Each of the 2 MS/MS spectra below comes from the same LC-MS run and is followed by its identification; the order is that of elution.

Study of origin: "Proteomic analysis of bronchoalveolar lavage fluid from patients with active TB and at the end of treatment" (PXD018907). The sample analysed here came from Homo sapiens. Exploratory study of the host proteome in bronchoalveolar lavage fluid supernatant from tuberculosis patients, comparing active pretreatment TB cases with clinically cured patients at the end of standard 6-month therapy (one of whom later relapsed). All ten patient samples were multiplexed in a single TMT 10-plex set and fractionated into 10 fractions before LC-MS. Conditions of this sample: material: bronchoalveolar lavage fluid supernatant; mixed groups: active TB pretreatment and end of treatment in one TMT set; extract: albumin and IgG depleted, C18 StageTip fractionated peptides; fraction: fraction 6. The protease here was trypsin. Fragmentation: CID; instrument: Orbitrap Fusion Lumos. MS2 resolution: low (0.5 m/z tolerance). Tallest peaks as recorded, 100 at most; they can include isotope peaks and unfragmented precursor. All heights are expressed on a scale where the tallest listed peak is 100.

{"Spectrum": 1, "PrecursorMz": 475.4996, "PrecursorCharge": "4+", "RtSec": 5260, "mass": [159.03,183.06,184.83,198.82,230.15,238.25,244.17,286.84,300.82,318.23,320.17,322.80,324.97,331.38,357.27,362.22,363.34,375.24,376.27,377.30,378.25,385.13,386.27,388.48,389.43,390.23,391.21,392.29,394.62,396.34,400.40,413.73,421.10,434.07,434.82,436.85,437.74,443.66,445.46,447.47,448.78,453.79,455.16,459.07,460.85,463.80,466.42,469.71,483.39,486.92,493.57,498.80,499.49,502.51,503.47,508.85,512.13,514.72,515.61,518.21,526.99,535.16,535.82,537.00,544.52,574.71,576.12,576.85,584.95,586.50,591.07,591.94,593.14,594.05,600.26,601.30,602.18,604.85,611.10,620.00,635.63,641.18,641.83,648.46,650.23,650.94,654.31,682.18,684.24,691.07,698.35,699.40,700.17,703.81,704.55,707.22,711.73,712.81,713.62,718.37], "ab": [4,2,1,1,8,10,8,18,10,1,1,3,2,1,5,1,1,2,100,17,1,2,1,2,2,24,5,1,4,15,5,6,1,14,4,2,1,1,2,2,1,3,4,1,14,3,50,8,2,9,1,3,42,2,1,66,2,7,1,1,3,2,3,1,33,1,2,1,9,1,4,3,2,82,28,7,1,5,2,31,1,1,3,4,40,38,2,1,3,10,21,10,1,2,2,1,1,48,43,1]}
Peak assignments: 376.27 (y1 +K[TMT6plex]), 238.25 (y2 2+ +V), 544.52 (y7 2+), 594.05 (y8 2+ +V), 650.23 (y9 2+ +L), 390.23 (b1 +[TMT6plex]-C[Carbamidomethyl]), 244.17 (b2 2+ +P), 600.26 (b3 +L), 300.82 (b3 2+), 620.00 (b9 2+), 712.81 (b10 2+ +W), 584.95 (y8-H2O 2+), 159.03 (immonium W), 377.30 (y1 M+1), 391.21 (b1 M+1), 601.30 (b3 M+1)
Proposed peptides:
1. [TMT6plex]-C[Carbamidomethyl]PLLVDSEGWVK[TMT6plex] + a calcium ion in place of two protons (+37.947 Da) (site open) (prob. 0.90)

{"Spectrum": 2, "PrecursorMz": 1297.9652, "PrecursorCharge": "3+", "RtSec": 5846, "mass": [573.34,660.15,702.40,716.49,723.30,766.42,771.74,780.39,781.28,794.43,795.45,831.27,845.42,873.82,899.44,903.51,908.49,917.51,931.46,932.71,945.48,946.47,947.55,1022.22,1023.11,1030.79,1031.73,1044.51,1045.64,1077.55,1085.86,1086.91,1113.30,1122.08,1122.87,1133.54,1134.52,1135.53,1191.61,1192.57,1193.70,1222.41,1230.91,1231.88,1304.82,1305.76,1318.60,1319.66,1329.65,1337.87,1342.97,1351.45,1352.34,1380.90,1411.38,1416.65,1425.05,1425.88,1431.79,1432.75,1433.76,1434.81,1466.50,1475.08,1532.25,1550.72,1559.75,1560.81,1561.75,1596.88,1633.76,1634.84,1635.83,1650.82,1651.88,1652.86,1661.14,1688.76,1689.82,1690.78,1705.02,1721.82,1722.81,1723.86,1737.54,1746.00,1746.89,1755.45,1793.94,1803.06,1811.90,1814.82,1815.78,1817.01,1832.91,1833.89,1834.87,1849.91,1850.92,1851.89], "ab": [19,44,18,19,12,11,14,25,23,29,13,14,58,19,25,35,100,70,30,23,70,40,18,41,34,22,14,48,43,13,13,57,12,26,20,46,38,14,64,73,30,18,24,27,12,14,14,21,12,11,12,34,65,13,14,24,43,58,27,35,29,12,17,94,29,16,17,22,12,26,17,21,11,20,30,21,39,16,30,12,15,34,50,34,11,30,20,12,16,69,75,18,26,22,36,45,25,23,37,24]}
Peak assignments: 573.34 (y5), 702.40 (y6 +E), 945.48 (y8 +NE), 1044.51 (y9 +V), 1191.61 (y10 +F), 1304.82 (y11 +L), 1432.75 (y12 +Q), 1650.82 (y13 +W[Dioxidation]), 1721.82 (y14 +A), 1849.91 (y15 +Q), 1030.79 (y17 2+ +PI), 723.30 (b4), 794.43 (b5 +A), 931.46 (b6 +H), 1133.54 (b8 +SD), 1318.60 (b10 +GQ), 1431.79 (b11 +L), 716.49 (b11 2+), 1559.75 (b12 +Q), 780.39 (b12 2+), 1688.76 (b13 +E), 1832.91 (b15 +GS), 1022.22 (b17 2+ +PI), 1425.05 (b23 2+), 1633.76 (y13-NH3), 1814.82 (b15-H2O), 1815.78 (b15-NH3), 766.42 (a5), 1230.91 (b20 2+ or y21 2+), 1351.45 (b22 2+ or y23 2+), 795.45 (b5 M+1), 946.47 (y8 M+1), 1134.52 (b8 M+1), 1433.76 (y12 M+1), 1634.84 (y13-NH3 M+1), 1833.89 (b15 M+1)
Proposed peptides:
1. [TMT6plex]-YLC[Carbamidomethyl]GAHSDGQLQEGSPIQAW[Dioxidation]QLFVNEESTIPR (prob. 0.85)